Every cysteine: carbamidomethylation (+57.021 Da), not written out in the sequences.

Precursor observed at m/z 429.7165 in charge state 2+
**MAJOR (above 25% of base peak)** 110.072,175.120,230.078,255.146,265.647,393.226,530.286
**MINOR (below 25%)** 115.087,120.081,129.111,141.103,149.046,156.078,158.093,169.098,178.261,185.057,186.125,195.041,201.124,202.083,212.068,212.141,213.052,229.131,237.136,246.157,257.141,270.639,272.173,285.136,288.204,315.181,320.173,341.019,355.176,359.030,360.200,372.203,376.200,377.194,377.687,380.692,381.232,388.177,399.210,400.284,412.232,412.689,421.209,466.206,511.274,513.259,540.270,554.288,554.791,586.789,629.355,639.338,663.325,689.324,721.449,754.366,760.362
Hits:
* DNVHFAR - 99%
Theoretical neutral mass: 857.4144 Da
Precursor mass error: +4.7 ppm
Explained intensity: 59%
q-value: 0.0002
Observed mass: 857.418 Da
Order not shown by the fragments: none
Ion assignments:
110.07	immonium H
120.08	immonium F
158.09	y1-NH3
175.12	y1
202.08	a2
212.07	b2-H2O
213.05	b2-NH3
229.13	y2-NH3
230.08	b2
237.14	int. VH
246.16	y2
257.14	int. HF-CO
265.65	y4(2+)
285.14	int. HF
315.18	y5(2+)
372.20	y6(2+)
376.20	y3-NH3
393.23	y3
466.21	b4
513.26	y4-NH3
530.29	y4
629.36	y5

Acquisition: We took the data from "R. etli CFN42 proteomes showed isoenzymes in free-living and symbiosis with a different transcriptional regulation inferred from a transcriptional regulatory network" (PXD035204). The analysed material came from Rhizobium etli CFN 42. Recorded for this sample: strain: CFN42; material: bacteroids from root nodules; setting: symbiosis with Phaseolus vulgaris; time: 18 days post-inoculation. The proteins underwent trypsin digestion. Measured on LTQ (HCD).